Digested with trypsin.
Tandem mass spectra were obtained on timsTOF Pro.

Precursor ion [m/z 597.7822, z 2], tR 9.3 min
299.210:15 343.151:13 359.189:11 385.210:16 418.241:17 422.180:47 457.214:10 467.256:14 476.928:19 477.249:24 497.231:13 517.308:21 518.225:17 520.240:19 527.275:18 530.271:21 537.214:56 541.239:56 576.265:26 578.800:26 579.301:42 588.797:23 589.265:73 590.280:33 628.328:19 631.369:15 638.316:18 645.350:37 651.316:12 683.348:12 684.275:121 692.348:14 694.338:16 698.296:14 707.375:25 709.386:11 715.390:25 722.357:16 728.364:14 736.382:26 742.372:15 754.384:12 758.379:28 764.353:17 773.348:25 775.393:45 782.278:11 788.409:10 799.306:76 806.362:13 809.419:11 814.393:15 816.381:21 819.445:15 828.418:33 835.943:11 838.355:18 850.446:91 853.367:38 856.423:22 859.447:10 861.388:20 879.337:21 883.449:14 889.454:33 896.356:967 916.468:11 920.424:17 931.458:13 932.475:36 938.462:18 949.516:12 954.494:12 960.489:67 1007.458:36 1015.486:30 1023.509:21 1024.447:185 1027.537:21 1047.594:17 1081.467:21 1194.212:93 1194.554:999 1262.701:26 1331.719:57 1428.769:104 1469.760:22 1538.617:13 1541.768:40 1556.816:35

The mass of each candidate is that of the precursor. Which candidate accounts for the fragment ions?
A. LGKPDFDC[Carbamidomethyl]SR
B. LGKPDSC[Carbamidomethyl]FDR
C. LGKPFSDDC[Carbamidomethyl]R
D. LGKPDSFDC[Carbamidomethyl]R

Pick A, LGKPDFDC[Carbamidomethyl]SR. Ion types: b and y; matched: 9 for A, 7 for B, 6 for C and 7 for D.

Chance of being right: 99%
Peak identities: 422.180 y3, 537.214 y4, 684.275 y5, 799.306 y6, 896.356 y7, 1024.447 y8, 1081.467 y9, 541.239 y9++, 299.210 b3, 782.278 y6-NH3, 879.337 y7-NH3, 589.265 p-NH3++, 1194.554 p